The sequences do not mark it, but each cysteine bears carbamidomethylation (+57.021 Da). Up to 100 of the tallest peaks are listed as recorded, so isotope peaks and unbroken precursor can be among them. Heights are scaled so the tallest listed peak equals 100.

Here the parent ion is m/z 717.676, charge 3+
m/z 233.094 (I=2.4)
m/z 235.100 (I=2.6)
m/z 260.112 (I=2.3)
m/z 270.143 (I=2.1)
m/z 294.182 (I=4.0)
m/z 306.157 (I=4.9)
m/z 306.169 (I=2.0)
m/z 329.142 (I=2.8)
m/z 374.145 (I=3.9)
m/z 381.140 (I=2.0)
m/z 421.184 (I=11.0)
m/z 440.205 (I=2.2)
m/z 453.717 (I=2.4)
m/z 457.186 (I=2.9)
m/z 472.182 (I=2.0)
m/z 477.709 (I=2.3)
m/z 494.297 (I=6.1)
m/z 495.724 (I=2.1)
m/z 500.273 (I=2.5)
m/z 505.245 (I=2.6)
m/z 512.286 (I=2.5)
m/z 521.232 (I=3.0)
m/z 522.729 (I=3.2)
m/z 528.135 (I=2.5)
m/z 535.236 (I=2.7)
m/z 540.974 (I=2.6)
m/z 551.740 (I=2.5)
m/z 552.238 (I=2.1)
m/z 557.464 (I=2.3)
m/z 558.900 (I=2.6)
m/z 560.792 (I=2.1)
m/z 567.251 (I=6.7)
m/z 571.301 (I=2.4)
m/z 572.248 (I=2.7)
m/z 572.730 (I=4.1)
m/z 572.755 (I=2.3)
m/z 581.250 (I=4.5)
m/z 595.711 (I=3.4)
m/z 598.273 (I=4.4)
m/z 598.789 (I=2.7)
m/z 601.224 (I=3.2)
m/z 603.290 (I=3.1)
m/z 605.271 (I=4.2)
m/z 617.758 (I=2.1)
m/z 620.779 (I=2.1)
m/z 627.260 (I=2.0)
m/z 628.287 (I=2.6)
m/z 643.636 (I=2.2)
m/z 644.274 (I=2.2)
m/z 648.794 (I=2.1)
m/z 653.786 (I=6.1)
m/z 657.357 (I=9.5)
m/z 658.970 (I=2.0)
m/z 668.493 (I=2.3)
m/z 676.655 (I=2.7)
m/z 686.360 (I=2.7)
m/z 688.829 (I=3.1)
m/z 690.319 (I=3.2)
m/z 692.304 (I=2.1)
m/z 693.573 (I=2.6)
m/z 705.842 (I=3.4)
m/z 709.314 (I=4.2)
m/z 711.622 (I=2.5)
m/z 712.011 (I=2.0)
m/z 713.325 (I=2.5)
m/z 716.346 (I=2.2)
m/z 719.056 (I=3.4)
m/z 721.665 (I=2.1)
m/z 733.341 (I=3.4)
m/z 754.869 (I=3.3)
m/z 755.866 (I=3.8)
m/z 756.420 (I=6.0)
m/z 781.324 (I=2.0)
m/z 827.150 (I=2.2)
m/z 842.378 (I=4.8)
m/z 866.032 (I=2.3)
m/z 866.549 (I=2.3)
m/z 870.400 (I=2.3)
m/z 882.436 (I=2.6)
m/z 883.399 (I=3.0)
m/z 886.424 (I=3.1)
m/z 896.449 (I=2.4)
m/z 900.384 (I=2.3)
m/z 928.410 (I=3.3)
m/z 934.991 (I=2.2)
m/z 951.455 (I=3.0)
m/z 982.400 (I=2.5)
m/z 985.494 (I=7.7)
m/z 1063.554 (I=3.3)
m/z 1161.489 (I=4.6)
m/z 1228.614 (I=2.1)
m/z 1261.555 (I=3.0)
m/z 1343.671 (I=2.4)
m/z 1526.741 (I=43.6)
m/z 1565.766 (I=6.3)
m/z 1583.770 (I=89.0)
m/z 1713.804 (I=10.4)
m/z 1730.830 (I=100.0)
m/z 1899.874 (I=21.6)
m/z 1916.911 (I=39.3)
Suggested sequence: SFWFGPSNDKNDVYSIFK
Confidence: high, 99%
Mods: none
Formula: C102H139N23O29
Theoretical neutral mass: 2150.0109 Da
Matched intensity: 60%
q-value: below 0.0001
Protein match: Alpha-2-macroglobulin isoform X1 (LOC106597686, A0ABM3FAW5)
Residues: 671-688
Precursor neutral mass: 2150.006 Da
Order not fixed by the main ion series: S1-F2, P6-N8, D9-K10, N11-D12, S15-I16, F17-K18
Assigned peaks: y2 at 294.182, internal NDV at 329.142, b3 at 421.184, y4 at 494.297, y5 at 657.357, y13-18^2+ at 754.869, y6 at 756.420, y8 at 985.494, y10 at 1228.614, y13 at 1526.741, y14-18 at 1565.766, y14 at 1583.770, y15-17 at 1713.804, y15 at 1730.830, y16-17 at 1899.874, y16 at 1916.911

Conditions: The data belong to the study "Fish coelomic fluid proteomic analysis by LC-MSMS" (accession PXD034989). Proteins were cut into peptides with trypsin. Instrument of acquisition: timsTOF Pro.